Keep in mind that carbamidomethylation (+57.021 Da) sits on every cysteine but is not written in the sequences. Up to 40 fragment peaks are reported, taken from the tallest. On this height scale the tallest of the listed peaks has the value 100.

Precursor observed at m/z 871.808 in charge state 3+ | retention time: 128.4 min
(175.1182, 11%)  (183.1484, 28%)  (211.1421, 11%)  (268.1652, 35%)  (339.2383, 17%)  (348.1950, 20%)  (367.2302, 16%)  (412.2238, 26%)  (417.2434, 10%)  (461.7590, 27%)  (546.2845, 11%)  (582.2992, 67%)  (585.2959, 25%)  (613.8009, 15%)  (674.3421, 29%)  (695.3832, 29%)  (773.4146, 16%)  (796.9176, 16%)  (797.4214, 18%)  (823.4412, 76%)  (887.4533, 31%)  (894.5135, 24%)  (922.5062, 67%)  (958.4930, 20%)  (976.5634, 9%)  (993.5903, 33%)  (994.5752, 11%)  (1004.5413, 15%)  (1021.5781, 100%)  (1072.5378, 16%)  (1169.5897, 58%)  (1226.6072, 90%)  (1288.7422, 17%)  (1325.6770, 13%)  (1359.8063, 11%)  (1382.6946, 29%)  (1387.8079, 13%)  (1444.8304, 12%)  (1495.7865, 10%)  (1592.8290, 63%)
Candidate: [+43.0058]-RLPGDIQVVPIGVGPNANVQELER
Confidence: 85%
Explained intensity: 94% | Bond coverage: 18 of 23 | Order not shown by the fragments: R1-D5, L22-E23
Marked peaks: 175.1182 y1, 417.2434 y3, 546.2845 y4, 674.3421 y5, 773.4146 y6, 887.4533 y7, 958.4930 y8, 1072.5378 y9, 1169.5897 y10, 585.2959 y10(2+), 1226.6072 y11, 613.8009 y11(2+), 1325.6770 y12, 1382.6946 y13, 1495.7865 y14, 1592.8290 y15, 796.9176 y15(2+), 582.2992 b5, 695.3832 b6, 348.1950 b6(2+), 823.4412 b7, 412.2238 b7(2+), 922.5062 b8, 461.7590 b8(2+), 1021.5781 b9, 1288.7422 b12, 1387.8079 b13, 1444.8304 b14, 1004.5413 b9-NH3, 894.5135 a8, 1359.8063 a13, 183.1484 internal-LP-CO, 211.1421 internal-LP, 268.1652 internal-LPG, 367.2302 internal-VPIG, 797.4214 y15(2+) M+1

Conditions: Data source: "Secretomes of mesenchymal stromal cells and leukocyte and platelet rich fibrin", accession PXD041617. Origin (species): Homo sapiens. The sample: material: L-PRF conditioned medium; extract: conditioned medium, 3 kDa ultrafiltration. Digested with trypsin. Setup: LTQ Orbitrap Elite, HCD.